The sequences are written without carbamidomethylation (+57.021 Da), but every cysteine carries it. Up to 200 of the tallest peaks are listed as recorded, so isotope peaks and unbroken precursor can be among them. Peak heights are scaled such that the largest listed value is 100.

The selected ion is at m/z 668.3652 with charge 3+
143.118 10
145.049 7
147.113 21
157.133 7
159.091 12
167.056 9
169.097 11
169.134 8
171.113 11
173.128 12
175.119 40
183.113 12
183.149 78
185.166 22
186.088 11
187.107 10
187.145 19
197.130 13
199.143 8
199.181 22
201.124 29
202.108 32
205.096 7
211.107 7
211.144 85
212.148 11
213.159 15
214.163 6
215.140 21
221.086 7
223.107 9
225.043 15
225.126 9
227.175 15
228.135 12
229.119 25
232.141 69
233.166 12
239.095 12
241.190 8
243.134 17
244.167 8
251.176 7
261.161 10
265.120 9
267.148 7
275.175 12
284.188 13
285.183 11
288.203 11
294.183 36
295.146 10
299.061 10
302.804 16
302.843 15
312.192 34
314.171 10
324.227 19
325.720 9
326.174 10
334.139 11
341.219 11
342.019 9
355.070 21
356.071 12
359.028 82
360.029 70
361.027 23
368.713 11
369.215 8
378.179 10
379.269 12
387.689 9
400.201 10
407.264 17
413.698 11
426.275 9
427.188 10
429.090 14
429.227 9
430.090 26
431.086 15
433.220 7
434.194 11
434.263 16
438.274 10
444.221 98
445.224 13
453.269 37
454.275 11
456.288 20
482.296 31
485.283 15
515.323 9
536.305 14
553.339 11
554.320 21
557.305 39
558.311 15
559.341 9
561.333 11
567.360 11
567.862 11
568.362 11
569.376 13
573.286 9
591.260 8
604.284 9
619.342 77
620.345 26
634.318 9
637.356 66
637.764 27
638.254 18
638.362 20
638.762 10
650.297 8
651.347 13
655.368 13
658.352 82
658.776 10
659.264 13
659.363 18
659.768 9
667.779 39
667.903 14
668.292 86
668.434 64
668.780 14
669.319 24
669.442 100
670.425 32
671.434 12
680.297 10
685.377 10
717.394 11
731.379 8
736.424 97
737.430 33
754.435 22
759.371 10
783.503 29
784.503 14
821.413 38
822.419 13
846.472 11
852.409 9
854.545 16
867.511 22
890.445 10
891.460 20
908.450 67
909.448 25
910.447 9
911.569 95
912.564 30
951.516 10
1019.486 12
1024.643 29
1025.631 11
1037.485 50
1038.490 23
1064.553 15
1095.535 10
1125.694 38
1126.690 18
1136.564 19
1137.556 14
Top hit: [+26.0157]-LALETTVLVESYTLPDGR
Certainty: 80%
Alternatives: -
What each peak is: int. TV-CO at 173.128, y1 at 175.119, int. TV-H2O at 183.113, a2 at 183.149, int. VL-CO at 185.166, int. TL-CO at 187.145, int. TL-H2O at 197.130, int. TV at 201.124, int. VE-H2O at 211.107, b2 at 211.144, b2 M+1 at 212.148, int. VL at 213.159, int. TL at 215.140, int. VE at 229.119, y2 at 232.141, int. LE at 243.134, int. YT at 265.120, int. TLP-H2O at 294.183, int. TLP at 312.192, int. ALE at 314.171, b3 at 324.227, int. LPD at 326.174, y4-NH3 at 427.188, y4 at 444.221, y4 M+1 at 445.224, b4 at 453.269, b4 M+1 at 454.275, b5-H2O at 536.305, b5 at 554.320, y5 at 557.305, y5 M+1 at 558.311, b6-H2O at 637.356, b6-H2O M+1 at 638.362, b6 at 655.368, y6 at 658.352, b7-H2O at 736.424, b7-H2O M+1 at 737.430, b7 at 754.435, y7 at 821.413, y7 M+1 at 822.419, b8 at 867.511, y8-H2O at 890.445, y8 at 908.450, y8 M+1 at 909.448, y8 M+2 at 910.447, y9-H2O at 1019.486, y9 at 1037.485, y9 M+1 at 1038.490, y10 at 1136.564

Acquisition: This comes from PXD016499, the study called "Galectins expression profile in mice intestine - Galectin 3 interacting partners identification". The biological source of the sample is Mus musculus. Recorded for this sample: strain: C57BL/6; material: jejunum enterocytes. The peptides come from proteins digested with trypsin. The method of fragmentation was HCD.